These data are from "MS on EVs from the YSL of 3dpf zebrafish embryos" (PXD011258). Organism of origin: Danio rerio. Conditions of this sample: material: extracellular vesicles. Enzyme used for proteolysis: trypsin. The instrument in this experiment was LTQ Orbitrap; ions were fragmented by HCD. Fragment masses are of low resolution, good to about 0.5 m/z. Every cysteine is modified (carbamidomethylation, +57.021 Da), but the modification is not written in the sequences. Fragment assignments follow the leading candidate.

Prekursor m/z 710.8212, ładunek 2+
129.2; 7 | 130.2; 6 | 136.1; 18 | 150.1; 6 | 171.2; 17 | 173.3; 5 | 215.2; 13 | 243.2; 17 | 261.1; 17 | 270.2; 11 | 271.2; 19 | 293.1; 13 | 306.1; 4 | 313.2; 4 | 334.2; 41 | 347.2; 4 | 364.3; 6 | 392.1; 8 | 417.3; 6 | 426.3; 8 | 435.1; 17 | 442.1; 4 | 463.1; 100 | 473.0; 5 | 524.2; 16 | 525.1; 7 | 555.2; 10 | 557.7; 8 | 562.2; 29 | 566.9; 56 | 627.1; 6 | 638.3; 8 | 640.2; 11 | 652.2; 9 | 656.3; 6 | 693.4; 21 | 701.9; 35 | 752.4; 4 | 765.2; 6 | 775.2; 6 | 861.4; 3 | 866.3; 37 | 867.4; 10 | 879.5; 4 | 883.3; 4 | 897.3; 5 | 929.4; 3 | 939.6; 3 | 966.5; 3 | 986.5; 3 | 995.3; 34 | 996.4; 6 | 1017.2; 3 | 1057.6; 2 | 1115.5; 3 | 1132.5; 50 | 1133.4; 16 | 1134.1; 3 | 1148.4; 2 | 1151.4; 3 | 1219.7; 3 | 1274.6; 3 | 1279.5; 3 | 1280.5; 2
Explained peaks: a(2) (261.1) | b(2)-H2O (271.2) | y(3)-NH3 (347.2) | y(3) (364.3) | b(3) (426.3) | y(4) (524.2) | y(4) isotope (525.1) | b(4) (555.2) | y(9)-H2O^2 (557.7) | y(9)^2 (566.9) | b(5)-H2O (638.3) | y(10)^2 (640.2) | y(5) (652.2) | b(5) (656.3) | p-H2O^2 (701.9) | y(7) (866.3) | y(7) isotope (867.4) | b(7)-H2O (879.5) | y(8) (995.3) | y(8) isotope (996.4) | y(9) (1132.5) | y(9) isotope (1133.4) | b(10) (1274.6) | y(10) (1279.5) | y(10) isotope (1280.5)
Proposed peptide: (+42.01)-VFHETLQCCGK (confidence 0.65) / something unlisted (confidence 0.35)